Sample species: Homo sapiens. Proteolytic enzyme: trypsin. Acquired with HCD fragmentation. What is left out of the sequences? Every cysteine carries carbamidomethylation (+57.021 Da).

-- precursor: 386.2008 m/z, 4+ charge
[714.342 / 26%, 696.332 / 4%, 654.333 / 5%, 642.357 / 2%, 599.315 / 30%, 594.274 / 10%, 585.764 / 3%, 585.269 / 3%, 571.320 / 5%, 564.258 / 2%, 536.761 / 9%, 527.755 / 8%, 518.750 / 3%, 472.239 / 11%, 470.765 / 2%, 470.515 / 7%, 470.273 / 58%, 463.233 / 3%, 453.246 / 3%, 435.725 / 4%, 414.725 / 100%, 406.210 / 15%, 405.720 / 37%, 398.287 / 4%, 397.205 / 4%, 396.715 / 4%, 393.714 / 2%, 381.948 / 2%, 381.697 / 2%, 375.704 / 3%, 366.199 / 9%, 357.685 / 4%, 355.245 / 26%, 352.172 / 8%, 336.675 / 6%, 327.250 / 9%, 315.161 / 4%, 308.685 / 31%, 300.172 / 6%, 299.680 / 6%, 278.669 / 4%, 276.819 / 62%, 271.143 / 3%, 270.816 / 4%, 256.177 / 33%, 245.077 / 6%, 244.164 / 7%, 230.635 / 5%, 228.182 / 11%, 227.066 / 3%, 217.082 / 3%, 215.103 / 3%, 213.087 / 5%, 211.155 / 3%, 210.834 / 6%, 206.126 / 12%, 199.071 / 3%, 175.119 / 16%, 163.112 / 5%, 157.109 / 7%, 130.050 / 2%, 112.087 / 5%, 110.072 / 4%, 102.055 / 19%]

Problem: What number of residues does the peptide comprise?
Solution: The peptide is 12 residues long.

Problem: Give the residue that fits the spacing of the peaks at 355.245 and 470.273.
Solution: The match is aspartate (D): gap 115.028, residue mass 115.027.

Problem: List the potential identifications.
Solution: RVVDEDPDERRR
Assignment confidence: firm, 99%
Lower-ranked matches: -

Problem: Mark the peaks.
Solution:
mz,ion
414.725,y6²⁺
276.819,y6³⁺
470.273,b4
405.720,y6-H2O²⁺
256.177,b2
308.685,y4²⁺
599.315,b5
714.342,b6
355.245,b3
102.055,immonium E
175.119,y1
406.210,y6-NH3²⁺
206.126,y4³⁺
228.182,a2
472.239,y7²⁺
594.274,y9²⁺
366.199,y5²⁺
327.250,a3
536.761,y8²⁺
527.755,y8-H2O²⁺
157.109,y1-H2O
244.164,y3²⁺
300.172,y4-NH3²⁺
245.077,internal-DE
299.680,y4-H2O²⁺
571.320,a5
654.333,internal-PDERR
163.112,y3³⁺
213.087,internal-DP
112.087,immonium R-NH3
315.161,y7³⁺
696.332,b6-H2O
357.685,y5-NH3²⁺
227.066,internal-DE-H2O
585.269,y9-H2O²⁺
453.246,b4-NH3
217.082,internal-DE-CO
215.103,internal-VD
463.233,y7-H2O²⁺
585.764,y9-NH3²⁺
381.697,precursor-H2O⁴⁺
381.948,precursor-H2O⁴⁺ isotope

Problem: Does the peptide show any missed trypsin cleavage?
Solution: Cleavage was missed after R1, R10 and R11, for a total of 3.